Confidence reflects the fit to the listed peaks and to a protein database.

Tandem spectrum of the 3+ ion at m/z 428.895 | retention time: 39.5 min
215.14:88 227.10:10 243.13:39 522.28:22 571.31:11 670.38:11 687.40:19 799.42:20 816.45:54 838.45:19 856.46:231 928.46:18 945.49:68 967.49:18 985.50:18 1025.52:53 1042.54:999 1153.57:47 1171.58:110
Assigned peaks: 687.40 -> y5 | 816.45 -> y6 | 945.49 -> y7 | 1042.54 -> y8 | 1171.58 -> y9 | 243.13 -> b2 | 571.31 -> y4-NH3 | 670.38 -> y5-NH3 | 799.42 -> y6-NH3 | 928.46 -> y7-NH3 | 1025.52 -> y8-NH3 | 1153.57 -> y9-H2O | 215.14 -> a2 | 227.10 -> EP internal
Proposed sequence: IEPEEVARRW
Reliability: 99%
Molecular formula: C57H89N17O17 | Share of listed intensity explained: 83% | Cleavages seen: 5 of 9 | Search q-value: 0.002 | Neutral mass: 1283.663 Da | Order not fixed by the main ion series: V6-W10

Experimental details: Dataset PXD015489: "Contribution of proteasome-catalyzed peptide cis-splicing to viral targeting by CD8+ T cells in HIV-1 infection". The material is from Homo sapiens. The sample: strain: C8166; material: T cell line cells; treatment: uninfected; extract: HLA class I-bound peptides (W6/32 immunoprecipitation). Peptides analyzed as is, no protease digest. The spectra were recorded on Orbitrap Fusion Lumos.